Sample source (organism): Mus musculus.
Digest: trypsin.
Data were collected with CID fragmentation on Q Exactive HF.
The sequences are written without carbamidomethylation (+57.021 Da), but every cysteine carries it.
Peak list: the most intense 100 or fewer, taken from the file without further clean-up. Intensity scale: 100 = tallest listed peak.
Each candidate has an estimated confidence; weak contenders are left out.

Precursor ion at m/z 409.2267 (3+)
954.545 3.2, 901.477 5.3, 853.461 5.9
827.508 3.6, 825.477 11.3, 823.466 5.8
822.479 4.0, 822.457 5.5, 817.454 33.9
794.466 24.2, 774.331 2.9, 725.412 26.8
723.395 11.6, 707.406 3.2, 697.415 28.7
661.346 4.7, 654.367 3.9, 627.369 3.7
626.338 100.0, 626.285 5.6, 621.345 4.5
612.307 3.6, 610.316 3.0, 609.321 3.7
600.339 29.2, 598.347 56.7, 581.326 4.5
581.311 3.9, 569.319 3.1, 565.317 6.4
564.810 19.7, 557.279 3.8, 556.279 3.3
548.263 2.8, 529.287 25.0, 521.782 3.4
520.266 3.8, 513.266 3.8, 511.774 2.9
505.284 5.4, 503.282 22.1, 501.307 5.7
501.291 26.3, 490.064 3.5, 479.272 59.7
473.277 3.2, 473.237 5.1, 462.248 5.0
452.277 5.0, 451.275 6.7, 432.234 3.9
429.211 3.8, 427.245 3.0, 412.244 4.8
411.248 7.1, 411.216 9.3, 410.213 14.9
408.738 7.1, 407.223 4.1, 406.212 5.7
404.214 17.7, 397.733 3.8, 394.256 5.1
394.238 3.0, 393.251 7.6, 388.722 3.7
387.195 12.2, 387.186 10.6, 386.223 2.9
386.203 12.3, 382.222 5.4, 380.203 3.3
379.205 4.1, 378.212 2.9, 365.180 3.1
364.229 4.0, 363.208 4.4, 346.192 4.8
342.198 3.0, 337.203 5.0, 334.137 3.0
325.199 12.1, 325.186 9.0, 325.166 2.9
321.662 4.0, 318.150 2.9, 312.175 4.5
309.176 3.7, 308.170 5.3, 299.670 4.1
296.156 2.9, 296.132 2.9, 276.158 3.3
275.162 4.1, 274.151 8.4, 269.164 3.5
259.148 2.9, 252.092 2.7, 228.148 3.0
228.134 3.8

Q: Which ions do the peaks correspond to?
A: 228.13 (VQ internal); 276.16 (y2+); 308.17 (b3-NH3+); 325.19 (PVQ internal); 325.20 (b3+); 382.22 (ARPG internal); 386.20 (y3-H2O+); 387.19 (y3-NH3+); 404.21 (y3+); 451.28 (a5+); 462.25 (b5-NH3+); 479.27 (b5+); 503.28 (y4+); 529.29 (y9++); 564.81 (y10++); 565.32 (y10++ isotope); 598.35 (a6+); 600.34 (y5+); 609.32 (b6-NH3+); 626.34 (b6+); 723.40 (b7+); 794.47 (a8+); 822.46 (b8+); 823.47 (b8+ isotope); 901.48 (y8+)

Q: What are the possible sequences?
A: PARPGFPVQEK (99%)

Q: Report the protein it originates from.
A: Fibulin-2 (Fbln2, P37889), residues 304 to 314.

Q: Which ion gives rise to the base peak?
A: That's b6+ at m/z 626.338, in other words the first 6 residues (PARPGF), charge 1+.